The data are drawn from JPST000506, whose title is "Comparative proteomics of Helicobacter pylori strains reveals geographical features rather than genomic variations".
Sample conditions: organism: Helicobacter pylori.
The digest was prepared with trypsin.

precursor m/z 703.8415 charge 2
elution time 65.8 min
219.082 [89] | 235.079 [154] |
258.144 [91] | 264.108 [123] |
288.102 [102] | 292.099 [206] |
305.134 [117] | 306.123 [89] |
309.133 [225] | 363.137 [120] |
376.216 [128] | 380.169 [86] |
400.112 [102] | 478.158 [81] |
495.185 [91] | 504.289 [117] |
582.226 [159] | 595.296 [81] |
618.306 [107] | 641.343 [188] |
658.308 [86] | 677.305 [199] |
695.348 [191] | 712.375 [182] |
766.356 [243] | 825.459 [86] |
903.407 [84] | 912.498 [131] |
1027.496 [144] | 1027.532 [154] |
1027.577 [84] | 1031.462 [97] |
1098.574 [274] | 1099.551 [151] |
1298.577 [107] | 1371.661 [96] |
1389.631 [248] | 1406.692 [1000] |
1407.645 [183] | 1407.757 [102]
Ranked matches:
#1 [Carbamidomethyl]-NHADSLAHQTQK, probability 0.85
#2 other, probability 0.15
Mods: carbamidomethylation on the N-terminus; Calculated monoisotopic mass: 1405.6698 Da; Precursor error: -1.0 ppm; Share of listed intensity explained: 48%; Cleavages seen: 9 of 11; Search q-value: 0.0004; Neutral mass: 1405.668 Da
What each peak is: 376.216 [y3 +TQK], 641.343 [y5 +HQ], 712.375 [y6 +A], 825.459 [y7 +L], 912.498 [y8 +S], 1027.532 [y9 +D], 1098.574 [y10 +A], 618.306 [y11^2 +H], 309.133 [b2 +[Carbamidomethyl]-NH], 380.169 [b3 +A], 495.185 [b4 +D], 582.226 [b5 +S], 766.356 [b7 +LA], 903.407 [b8 +H], 1031.462 [b9 +Q], 258.144 [y2-17], 695.348 [y6-17], 292.099 [b2-17], 363.137 [b3-17], 677.305 [b6-18]